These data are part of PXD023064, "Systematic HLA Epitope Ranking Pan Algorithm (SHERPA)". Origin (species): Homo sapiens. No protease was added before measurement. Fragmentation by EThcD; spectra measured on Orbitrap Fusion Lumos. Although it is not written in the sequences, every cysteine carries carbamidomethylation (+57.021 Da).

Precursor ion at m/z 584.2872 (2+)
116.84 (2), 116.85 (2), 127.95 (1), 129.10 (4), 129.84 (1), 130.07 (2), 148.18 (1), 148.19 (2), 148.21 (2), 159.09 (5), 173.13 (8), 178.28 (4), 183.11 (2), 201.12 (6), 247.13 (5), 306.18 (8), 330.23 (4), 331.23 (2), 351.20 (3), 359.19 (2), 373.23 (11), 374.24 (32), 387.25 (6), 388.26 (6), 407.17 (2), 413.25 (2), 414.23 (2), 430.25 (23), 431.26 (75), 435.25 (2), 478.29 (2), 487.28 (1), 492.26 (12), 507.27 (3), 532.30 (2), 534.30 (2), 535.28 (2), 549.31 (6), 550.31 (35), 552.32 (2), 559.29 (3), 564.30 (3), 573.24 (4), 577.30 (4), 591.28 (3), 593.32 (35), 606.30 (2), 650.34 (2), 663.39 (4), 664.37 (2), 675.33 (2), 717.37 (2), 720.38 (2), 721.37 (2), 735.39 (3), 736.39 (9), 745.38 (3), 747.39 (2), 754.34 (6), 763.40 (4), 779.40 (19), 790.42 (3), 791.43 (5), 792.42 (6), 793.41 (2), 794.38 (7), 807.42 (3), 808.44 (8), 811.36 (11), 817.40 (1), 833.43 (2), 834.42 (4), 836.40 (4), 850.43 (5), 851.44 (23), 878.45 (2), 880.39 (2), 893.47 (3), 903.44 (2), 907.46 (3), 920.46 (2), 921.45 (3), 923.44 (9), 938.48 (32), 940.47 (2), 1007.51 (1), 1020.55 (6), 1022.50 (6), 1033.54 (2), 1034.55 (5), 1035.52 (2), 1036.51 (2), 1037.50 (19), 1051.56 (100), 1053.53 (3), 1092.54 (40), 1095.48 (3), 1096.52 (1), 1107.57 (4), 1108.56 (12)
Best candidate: EVKGYWASLD (near certain)
Calculated mass: 1166.5608 Da; Matched intensity: 57%; Cleavages seen: 7 of 9
Identified fragments:
* 247.13 = y2
* 591.28 = y5
* 754.34 = y6
* 811.36 = y7
* 923.44 = z8
* 414.23 = b4
* 577.30 = b5
* 834.42 = b7
* 921.45 = b8
* 374.24 = c3
* 431.26 = c4
* 851.44 = c7
* 938.48 = c8
* 1051.56 = c9
* 559.29 = b5-H2O
* 745.38 = b6-H2O
* 817.40 = b7-NH3
* 903.44 = b8-H2O
* 373.23 = c3-H
* 430.25 = c4-H
* 593.32 = c5-H
* 779.40 = c6-H
* 850.43 = c7-H
* 201.12 = a2
* 549.31 = a5
* 407.17 = GYW internal
* 159.09 = imm. W